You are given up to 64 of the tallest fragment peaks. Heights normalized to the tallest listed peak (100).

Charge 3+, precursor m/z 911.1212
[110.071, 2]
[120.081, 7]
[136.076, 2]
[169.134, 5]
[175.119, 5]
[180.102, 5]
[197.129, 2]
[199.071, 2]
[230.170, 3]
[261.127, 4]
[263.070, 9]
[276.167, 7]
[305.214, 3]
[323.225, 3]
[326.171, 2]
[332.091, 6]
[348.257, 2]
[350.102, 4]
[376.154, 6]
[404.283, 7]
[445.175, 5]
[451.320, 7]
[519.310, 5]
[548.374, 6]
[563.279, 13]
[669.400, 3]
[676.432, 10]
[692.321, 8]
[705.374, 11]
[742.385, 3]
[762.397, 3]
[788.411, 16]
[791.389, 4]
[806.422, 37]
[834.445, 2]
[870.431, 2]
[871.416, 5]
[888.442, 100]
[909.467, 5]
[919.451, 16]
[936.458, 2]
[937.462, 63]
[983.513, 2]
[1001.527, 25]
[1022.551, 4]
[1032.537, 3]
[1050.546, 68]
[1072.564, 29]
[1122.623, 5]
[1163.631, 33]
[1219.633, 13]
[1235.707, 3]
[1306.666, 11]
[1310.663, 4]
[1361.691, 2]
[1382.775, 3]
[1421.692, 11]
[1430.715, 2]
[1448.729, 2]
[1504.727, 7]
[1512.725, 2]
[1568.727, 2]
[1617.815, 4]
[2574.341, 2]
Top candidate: [+304.2071]-VDGETMIIM[+15.9949]DSFALPVEGTETR
Certainty: confident
Close rivals: n/a
Elemental formula: C111[13C]7H192N26[15N]2O41S2
Precursor mass error: +0.0 ppm
Backbone bonds with an ion: 18 of 21
Protein: COP9 signalosome complex subunit 5 (Cops5, F7EUU4)
Position in protein: 140-161
Precursor neutral mass: 2730.342 Da
Fragment ions: 175.119 -> y1 | 276.167 -> y2 | 563.279 -> y5 | 692.321 -> y6 | 791.389 -> y7 | 888.442 -> y8 | 1001.527 -> y9 | 1072.564 -> y10 | 1219.633 -> y11 | 1306.666 -> y12 | 1421.692 -> y13 | 1568.727 -> y14 | 404.283 -> b1 | 519.310 -> b2 | 705.374 -> b4 | 806.422 -> b5 | 937.462 -> b6 | 1050.546 -> b7 | 1163.631 -> b8 | 1310.663 -> b9 | 1512.725 -> b11 | 870.431 -> y8-H2O | 871.416 -> y8-NH3 | 983.513 -> y9-H2O | 1504.727 -> y14-CH4SO | 1617.815 -> y15-CH4SO | 788.411 -> b5-H2O | 919.451 -> b6-H2O | 1032.537 -> b7-H2O | 1361.691 -> b10-CH4SO | 1448.729 -> b11-CH4SO | 909.467 -> a6 | 1022.551 -> a7 | 169.134 -> internal PV-CO | 197.129 -> internal PV | 261.127 -> internal IM[+15.9949] | 263.070 -> internal M[+15.9949]D | 326.171 -> internal PVE | 332.091 -> internal M[+15.9949]DS-H2O | 350.102 -> internal M[+15.9949]DS | 376.154 -> internal IM[+15.9949]D | 120.081 -> imm. F | 305.214 -> tag ion

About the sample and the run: The sample under study is from Rattus norvegicus. Experimental condition: material: hippocampus; time: young adult (8 weeks old at start); tmt mix: ethanol gavage and water gavage rats; fraction: 16. Proteins were subjected to digestion with trypsin. The data come from Q Exactive HF.